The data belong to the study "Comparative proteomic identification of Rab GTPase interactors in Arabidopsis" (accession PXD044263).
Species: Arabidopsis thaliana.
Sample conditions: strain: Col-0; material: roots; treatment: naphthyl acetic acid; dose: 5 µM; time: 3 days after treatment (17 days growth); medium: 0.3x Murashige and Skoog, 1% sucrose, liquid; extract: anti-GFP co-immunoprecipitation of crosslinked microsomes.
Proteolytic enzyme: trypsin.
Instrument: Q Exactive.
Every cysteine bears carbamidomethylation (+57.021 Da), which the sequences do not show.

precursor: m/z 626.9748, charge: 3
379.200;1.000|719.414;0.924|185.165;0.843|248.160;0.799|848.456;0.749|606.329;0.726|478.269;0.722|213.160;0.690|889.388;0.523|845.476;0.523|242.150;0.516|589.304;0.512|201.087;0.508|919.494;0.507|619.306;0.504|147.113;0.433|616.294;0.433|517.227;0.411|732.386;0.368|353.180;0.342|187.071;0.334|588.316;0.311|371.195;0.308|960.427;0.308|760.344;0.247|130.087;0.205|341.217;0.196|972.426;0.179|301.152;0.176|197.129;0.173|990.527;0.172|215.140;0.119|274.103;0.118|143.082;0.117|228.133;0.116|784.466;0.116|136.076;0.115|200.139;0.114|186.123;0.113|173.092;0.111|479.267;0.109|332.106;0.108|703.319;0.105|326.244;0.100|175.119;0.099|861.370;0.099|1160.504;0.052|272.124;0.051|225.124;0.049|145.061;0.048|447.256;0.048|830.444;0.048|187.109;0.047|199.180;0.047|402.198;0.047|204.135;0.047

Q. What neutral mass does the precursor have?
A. The calculation (m/z − 1.00728) × 3 returns 1877.903 Da.

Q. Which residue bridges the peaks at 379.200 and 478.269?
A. The interval measures 99.069 and matches valine (V), residue mass 99.068.

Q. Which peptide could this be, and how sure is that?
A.
* GKDTDVSGEAAEIQVMTK [0.99]

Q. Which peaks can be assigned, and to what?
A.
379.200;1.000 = y3|719.414;0.924 = y6|185.165;0.843 = none|248.160;0.799 = y2|848.456;0.749 = y7|606.329;0.726 = y5|478.269;0.722 = y4|213.160;0.690 = none|889.388;0.523 = b9|845.476;0.523 = none|242.150;0.516 = int(IQ)|589.304;0.512 = y5-NH3|201.087;0.508 = int(EA)|919.494;0.507 = y8|619.306;0.504 = none|147.113;0.433 = y1|616.294;0.433 = b6|517.227;0.411 = b5|732.386;0.368 = none|353.180;0.342 = int(EIQ-H2O)|187.071;0.334 = int(GE)|588.316;0.311 = y5-H2O|371.195;0.308 = int(EIQ)|960.427;0.308 = b10|760.344;0.247 = b8|130.087;0.205 = y1-NH3|341.217;0.196 = int(IQV)|972.426;0.179 = none|301.152;0.176 = b3|197.129;0.173 = none|990.527;0.172 = y9|215.140;0.119 = none|274.103;0.118 = int(SGE)|143.082;0.117 = int(AA)|228.133;0.116 = int(QV)|784.466;0.116 = none|136.076;0.115 = none|200.139;0.114 = int(QV-CO)|186.123;0.113 = b2|173.092;0.111 = int(EA-CO)|479.267;0.109 = none|332.106;0.108 = int(DTD)|703.319;0.105 = b7|326.244;0.100 = none|175.119;0.099 = none|861.370;0.099 = none|1160.504;0.052 = b12|272.124;0.051 = int(EAA)|225.124;0.049 = none|145.061;0.048 = int(SG)|447.256;0.048 = none|830.444;0.048 = y7-H2O|187.109;0.047 = int(VS)|199.180;0.047 = none|402.198;0.047 = b4|204.135;0.047 = none

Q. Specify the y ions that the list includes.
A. y1, y2, y3, y4, y5, y6, y7, y8 and y9.